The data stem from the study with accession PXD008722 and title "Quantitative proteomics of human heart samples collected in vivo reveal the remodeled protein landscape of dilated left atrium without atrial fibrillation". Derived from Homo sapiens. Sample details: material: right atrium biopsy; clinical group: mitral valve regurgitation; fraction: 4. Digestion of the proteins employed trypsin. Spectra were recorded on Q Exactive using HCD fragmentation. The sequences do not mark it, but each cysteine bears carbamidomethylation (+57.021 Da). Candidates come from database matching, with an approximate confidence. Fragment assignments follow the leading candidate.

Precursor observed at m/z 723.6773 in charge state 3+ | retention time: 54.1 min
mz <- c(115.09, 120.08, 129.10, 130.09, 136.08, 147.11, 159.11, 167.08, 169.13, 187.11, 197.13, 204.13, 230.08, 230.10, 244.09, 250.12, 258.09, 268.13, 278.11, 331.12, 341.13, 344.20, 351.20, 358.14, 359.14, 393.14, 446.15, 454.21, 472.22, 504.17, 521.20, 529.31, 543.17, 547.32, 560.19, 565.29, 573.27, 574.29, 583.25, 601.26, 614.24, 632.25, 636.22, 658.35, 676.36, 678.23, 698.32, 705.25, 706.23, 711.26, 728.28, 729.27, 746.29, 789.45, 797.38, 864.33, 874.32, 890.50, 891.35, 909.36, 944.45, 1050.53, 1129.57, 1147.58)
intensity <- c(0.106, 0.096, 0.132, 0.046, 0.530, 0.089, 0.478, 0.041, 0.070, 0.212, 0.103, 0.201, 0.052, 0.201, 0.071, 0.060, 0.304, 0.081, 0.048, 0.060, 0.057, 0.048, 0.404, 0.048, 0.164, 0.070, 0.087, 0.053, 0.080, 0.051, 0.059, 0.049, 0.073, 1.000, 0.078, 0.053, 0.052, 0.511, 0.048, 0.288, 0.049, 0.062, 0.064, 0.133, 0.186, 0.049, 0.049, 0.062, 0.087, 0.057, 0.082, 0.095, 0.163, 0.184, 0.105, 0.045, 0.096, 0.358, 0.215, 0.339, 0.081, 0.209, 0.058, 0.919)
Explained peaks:
mz,ion
147.11,y1
204.13,y2
351.20,y3
547.32,y5
676.36,y6
789.45,y7
890.50,y8
1050.53,y9
1147.58,y10
574.29,y10²⁺
187.11,b2
632.25,b6
746.29,b7
909.36,b8
129.10,y1-H2O
130.09,y1-NH3
658.35,y6-H2O
1129.57,y10-H2O
565.29,y10-H2O²⁺
614.24,b6-H2O
728.28,b7-H2O
729.27,b7-NH3
891.35,b8-H2O
159.11,a2
169.13,int PV-CO
197.13,int PV
230.08,int DN
230.10,int PC-CO
244.09,int DQ
250.12,int NY-CO
258.09,int PC
278.11,int NY
331.12,int SDQ
341.13,int PCT-H2O
358.14,int QDN
359.14,int PCT
393.14,int DNY
446.15,int SDQD
472.22,int IPCT
521.20,int QDNY
601.26,int PCTLE
698.32,int PCTLEP
120.08,immonium F
136.08,immonium Y
Plausible peptides:
- SVSDQDNYIPCTLEPVFGK | 0.99
Modifications: only the fixed ones; Formula: C95H145N23O33S; Explained intensity: 87%; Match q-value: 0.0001; Taxon: Homo sapiens